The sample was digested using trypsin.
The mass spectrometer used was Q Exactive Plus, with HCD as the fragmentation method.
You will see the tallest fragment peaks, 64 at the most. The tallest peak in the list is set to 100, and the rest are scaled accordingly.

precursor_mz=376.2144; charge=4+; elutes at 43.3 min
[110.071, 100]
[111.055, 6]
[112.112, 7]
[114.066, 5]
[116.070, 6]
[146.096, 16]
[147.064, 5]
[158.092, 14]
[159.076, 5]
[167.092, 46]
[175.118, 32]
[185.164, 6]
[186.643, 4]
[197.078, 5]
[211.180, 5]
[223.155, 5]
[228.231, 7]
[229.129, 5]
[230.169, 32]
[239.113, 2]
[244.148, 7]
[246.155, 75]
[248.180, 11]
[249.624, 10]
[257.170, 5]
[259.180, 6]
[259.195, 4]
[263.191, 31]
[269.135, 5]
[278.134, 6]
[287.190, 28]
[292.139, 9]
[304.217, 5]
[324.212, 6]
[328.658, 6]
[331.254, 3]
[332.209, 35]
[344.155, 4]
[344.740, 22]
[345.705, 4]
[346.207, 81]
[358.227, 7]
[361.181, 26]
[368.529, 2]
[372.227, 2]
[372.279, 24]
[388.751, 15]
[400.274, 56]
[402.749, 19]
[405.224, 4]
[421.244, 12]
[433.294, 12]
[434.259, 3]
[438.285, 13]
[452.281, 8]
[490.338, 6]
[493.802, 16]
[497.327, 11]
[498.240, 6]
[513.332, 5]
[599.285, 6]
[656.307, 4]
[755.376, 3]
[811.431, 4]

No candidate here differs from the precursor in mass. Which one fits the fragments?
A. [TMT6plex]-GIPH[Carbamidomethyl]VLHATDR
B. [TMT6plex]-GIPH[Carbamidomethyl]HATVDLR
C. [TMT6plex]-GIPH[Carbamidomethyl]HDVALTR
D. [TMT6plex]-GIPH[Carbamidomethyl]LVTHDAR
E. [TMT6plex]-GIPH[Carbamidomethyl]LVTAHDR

The peptide is [TMT6plex]-GIPH[Carbamidomethyl]LVTHDAR (D).

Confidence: 0.90
Annotation:
  110.071 Imm-H
  158.092 y1-17
  175.118 y1
  229.129 y2-17
  230.169 cleaved tag
  239.113 int(TH)
  246.155 y2
  249.624 y4^2+
  259.195 a1
  287.190 b1
  292.139 int(PH[Carbamidomethyl])
  344.155 y3-17
  346.207 b4^2+
  361.181 y3
  372.279 a2
  400.274 b2
  402.749 b5^2+
  405.224 int(IPH[Carbamidomethyl])
  452.281 b6^2+
  493.802 b7-18^2+
  497.327 b3
  498.240 y4
  599.285 y5
  811.431 y7